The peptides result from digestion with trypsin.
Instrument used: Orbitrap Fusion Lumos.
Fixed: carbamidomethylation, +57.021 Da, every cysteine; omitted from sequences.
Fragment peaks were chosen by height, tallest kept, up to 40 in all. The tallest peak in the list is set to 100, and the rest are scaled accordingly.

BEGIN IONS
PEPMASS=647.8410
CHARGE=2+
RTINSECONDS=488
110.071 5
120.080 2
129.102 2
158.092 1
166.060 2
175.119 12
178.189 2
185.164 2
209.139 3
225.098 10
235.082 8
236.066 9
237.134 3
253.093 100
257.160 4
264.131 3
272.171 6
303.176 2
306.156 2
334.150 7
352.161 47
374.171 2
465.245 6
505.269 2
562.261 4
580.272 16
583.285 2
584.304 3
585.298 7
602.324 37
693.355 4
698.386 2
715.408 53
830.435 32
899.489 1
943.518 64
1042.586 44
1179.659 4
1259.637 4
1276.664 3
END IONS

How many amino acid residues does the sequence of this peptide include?
The peptide has 11 residues.

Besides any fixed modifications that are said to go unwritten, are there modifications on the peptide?
No modification to report.

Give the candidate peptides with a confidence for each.
  DHVLDIPTTQR, 99%

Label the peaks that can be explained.
H immonium 110.07 | y1-NH3 158.09 | y1 175.12 | int(HV-CO) 209.14 | a2 225.10 | b2-H2O 235.08 | int(HV) 237.13 | b2 253.09 | y2 303.18 | b3-H2O 334.15 | b3 352.16 | b4 465.25 | y4 505.27 | b5-H2O 562.26 | b5 580.27 | y5-NH3 585.30 | y5 602.32 | b6 693.36 | y6-NH3 698.39 | y6 715.41 | y7 830.44 | y8 943.52 | y9 1042.59